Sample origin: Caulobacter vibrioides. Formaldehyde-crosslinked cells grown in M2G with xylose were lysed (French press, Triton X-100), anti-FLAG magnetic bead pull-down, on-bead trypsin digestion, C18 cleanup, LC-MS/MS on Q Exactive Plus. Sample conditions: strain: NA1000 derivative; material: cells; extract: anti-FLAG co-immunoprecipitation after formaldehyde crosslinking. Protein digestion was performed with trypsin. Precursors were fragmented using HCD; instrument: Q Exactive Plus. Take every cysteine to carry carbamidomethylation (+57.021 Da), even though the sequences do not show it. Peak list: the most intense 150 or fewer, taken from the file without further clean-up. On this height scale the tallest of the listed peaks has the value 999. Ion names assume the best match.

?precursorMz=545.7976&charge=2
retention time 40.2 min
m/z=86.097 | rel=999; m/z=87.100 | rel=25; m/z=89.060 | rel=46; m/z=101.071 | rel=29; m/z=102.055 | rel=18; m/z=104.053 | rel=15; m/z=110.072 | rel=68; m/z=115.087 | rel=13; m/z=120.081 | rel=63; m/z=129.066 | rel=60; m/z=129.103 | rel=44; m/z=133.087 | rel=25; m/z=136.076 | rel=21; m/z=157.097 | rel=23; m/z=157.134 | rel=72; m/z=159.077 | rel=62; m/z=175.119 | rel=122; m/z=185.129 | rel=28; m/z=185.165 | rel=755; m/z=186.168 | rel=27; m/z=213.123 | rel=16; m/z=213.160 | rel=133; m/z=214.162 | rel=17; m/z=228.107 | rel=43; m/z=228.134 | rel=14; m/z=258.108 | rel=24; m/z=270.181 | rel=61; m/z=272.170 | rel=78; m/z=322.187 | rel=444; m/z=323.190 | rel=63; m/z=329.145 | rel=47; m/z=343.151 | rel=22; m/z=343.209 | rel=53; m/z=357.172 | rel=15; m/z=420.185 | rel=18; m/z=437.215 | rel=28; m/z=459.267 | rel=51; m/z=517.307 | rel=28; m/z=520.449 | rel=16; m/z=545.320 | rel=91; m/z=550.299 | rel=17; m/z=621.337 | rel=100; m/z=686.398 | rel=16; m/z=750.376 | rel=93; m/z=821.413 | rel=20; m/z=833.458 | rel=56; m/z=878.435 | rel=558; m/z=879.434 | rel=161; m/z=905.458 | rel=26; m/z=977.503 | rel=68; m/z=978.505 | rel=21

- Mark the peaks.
  y1 175.119
y2 322.187
y3 437.215
y4 550.299
y5 621.337
y6 750.376
y7 821.413
y8 878.435
y9 977.503
b2 213.160
b3 270.181
y3-17 420.185
a2 185.165
int GA-28 101.071
int GA 129.066
int VG-28 129.103
int VG 157.097
int AL-28 157.134
int AL 185.129
int VGA 228.134
int GAE 258.108
int GAEA 329.145
L/I immonium 86.097
E immonium 102.055
F immonium 120.081
L/I immonium iso1 87.100
a2 iso1 186.168
b2 iso1 214.162
y2 iso1 323.190
y8 iso1 879.434
y9 iso1 978.505

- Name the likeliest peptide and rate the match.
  {"IVGAEALDFR": "near certain, 99%"}

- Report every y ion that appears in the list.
  y1, y2, y3, y4, y5, y6, y7, y8 and y9.

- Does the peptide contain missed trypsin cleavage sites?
  Missed sites: 0.